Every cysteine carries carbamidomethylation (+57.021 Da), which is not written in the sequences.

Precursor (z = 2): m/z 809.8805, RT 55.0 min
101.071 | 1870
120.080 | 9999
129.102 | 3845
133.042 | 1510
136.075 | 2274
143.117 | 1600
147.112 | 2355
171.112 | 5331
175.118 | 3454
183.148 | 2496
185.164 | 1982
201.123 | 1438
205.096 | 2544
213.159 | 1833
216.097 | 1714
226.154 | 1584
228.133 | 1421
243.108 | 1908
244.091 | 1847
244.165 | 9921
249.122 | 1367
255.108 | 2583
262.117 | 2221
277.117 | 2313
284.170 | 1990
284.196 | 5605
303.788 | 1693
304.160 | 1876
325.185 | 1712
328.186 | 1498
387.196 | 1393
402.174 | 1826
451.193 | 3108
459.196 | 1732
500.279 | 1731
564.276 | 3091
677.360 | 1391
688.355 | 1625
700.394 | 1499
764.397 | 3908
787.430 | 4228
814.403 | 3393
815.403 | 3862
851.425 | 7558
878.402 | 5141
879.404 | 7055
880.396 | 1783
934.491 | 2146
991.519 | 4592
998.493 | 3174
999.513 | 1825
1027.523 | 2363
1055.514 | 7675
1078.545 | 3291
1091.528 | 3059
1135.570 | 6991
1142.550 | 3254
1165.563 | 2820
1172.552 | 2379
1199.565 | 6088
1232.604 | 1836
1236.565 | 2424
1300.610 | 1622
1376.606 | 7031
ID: FGGGTGSGFSSLLM[Oxidation]ER
Chance of being right: 0.99
Precursor mass error: +0.5 ppm
Explained intensity: 46%
Bond coverage: 14 of 15
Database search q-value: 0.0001
Precursor neutral mass: 1617.746 Da
Peptide ends: one end was not made by the enzyme
Stretches of unproven order: F1-G2
Peak assignments:
175.118,y(1)
304.160,y(2)
451.193,y(3)
564.276,y(4)
677.360,y(5)
764.397,y(6)
851.425,y(7)
998.493,y(8)
1055.514,y(9)
1142.550,y(10)
1199.565,y(11)
1300.610,y(12)
205.096,b(2)
262.117,b(3)
387.196,y(3)-CH4SO
500.279,y(4)-CH4SO
700.394,y(6)-CH4SO
787.430,y(7)-CH4SO
934.491,y(8)-CH4SO
991.519,y(9)-CH4SO
1078.545,y(10)-CH4SO
1135.570,y(11)-CH4SO
402.174,b(5)-H2O
459.196,b(6)-H2O
216.097,int(GGT)
120.080,F immonium

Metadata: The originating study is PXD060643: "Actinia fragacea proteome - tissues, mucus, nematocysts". The specimen is from Actinia fragacea. The proteins were cleaved with trypsin. Mass spectrometer: Q Exactive HF. Fragmentation method: HCD.